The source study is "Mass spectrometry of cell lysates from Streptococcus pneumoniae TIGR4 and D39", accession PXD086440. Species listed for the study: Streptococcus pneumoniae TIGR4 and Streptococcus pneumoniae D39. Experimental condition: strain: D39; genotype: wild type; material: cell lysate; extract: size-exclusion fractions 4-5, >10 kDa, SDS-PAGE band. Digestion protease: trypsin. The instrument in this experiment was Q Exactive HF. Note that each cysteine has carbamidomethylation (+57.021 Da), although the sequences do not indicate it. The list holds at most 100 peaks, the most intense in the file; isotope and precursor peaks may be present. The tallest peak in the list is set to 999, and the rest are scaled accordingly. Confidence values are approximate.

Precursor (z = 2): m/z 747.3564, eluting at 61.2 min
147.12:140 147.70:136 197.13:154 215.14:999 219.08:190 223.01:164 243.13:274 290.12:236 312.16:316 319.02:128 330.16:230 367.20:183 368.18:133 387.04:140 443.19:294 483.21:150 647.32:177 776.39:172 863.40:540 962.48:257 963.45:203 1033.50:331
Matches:
1. EISMAVSEEELEK [0.99]
Modified residues: none | Calculated monoisotopic mass: 1492.6967 Da | Precursor mass error: +1.0 ppm | Explained intensity: 72% | Backbone bonds with an ion: 7 of 12 | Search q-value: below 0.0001 | Protein's organism: Streptococcus pneumoniae | Neutral mass: 1492.698 Da | Order not fixed by the main ion series: E1-I2, S7-E8, E9-E12
Peak assignments:
147.12 → y1
215.14 → a2
219.08 → SM internal
243.13 → b2
290.12 → SMA internal
312.16 → b3-H2O
330.16 → b3
443.19 → b4-H2O
647.32 → y5
863.40 → y7
962.48 → y8
1033.50 → y9